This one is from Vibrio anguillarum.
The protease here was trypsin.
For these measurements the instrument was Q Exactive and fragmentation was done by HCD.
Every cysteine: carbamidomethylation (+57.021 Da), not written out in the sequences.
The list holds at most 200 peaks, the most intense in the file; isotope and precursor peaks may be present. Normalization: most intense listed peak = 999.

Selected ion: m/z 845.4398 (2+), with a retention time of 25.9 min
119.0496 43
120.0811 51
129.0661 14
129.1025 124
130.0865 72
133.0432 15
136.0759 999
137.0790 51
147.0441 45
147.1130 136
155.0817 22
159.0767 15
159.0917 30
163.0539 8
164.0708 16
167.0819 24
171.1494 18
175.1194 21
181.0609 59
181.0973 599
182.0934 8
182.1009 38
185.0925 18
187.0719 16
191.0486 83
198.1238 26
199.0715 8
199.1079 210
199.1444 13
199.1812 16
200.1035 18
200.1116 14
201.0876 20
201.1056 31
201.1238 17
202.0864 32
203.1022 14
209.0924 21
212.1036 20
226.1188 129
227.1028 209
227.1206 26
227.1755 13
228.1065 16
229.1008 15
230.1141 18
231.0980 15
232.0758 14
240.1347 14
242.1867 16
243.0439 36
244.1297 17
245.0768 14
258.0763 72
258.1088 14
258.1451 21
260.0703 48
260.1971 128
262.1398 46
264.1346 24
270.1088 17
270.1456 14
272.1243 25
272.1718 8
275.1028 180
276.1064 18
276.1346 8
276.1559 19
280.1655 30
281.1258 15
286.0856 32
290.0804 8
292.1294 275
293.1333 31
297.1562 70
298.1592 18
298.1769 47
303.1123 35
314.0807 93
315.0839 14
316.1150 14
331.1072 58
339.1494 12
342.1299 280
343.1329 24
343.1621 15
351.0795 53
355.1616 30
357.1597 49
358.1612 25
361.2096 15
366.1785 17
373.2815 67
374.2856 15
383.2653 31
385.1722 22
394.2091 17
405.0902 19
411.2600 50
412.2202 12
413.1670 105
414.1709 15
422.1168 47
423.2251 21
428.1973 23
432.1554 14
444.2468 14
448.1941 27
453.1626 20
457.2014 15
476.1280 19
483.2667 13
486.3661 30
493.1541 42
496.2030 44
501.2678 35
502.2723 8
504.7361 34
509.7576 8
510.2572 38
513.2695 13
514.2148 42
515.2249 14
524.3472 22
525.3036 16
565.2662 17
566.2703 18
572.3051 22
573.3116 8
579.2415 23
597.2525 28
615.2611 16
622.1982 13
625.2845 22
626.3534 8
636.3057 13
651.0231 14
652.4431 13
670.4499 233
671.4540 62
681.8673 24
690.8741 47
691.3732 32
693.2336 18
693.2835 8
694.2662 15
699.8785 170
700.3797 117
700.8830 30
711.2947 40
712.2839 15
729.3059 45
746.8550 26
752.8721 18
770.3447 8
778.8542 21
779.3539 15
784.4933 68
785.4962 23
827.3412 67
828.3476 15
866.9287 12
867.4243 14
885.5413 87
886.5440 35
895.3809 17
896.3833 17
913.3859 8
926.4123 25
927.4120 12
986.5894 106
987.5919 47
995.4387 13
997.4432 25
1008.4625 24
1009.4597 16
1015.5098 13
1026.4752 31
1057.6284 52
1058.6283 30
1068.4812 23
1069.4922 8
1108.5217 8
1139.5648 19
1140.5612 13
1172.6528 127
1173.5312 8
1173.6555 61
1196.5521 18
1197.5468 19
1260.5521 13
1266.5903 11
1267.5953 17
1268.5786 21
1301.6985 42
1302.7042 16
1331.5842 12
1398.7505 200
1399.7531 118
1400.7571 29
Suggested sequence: YQPEDATTNPSLILK
ID confidence: 99%
Theoretical neutral mass: 1688.8621 Da
Precursor mass error: +1.7 ppm
Cleavages seen: 12 of 14
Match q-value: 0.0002
Source protein: Transaldolase (tal, A0AAW4BE60)
Protein positions: 27-41
Protein's organism: Vibrio anguillarum
Measured neutral mass: 1688.865 Da
Matched peaks: 136.0759 = imm Y | 342.1299 = PED internal | 292.1294 = b(2) | 670.4499 = y(6) | 199.1079 = PE-CO internal | 227.1028 = PE internal | 1398.7505 = y(13) | 275.1028 = b(2)-NH3 | 699.8785 = y(13)++ | 147.1130 = y(1) | 226.1188 = QP internal | 260.1971 = y(2) | 1172.6528 = y(11) | 129.1025 = y(1)-H2O | 1399.7531 = y(13) isotope | 700.3797 = y(13)++ isotope | 986.5894 = y(9) | 413.1670 = PEDA internal | 885.5413 = y(8) | 130.0865 = y(1)-NH3 | 784.4933 = y(7) | 373.2815 = y(3) | 671.4540 = y(6) isotope | 1173.6555 = y(11) isotope | 1057.6284 = y(10) | 137.0790 = imm Y isotope | 411.2600 = PSLI internal | 298.1769 = PSL internal | 690.8741 = y(13)-H2O++ | 987.5919 = y(9) isotope | 514.2148 = PEDAT internal | 1301.6985 = y(12) | 886.5440 = y(8) isotope | 691.3732 = y(13)-H2O++ isotope | 293.1333 = b(2) isotope | 486.3661 = y(4) | 1058.6283 = y(10) isotope | 280.1655 = PSL-H2O internal | 355.1616 = QPE internal | 700.8830 = y(13)++ 2nd isotope | 1400.7571 = y(13) 2nd isotope | 227.1206 = QP internal isotope | 198.1238 = QP-CO internal | 264.1346 = a(2) | 343.1329 = PED internal isotope | 167.0819 = PS-H2O internal | 785.4962 = y(7) isotope | 524.3472 = PSLIL internal | 209.0924 = PE-H2O internal | 212.1036 = NP internal | 276.1064 = b(2)-NH3 isotope | 185.0925 = PS internal | 201.1238 = SL internal | 199.1812 = LI-CO internal | 187.0719 = DA internal | 1302.7042 = y(12) isotope | 228.1065 = PE internal isotope | 615.2611 = PEDATT internal | 242.1867 = y(2)-H2O | 374.2856 = y(3) isotope | 414.1709 = PEDA internal isotope | 159.0767 = DA-CO internal | 203.1022 = TT internal | 245.0768 = ED internal | 316.1150 = EDA internal | 227.1755 = LI internal | 652.4431 = y(6)-H2O | 412.2202 = NPSL internal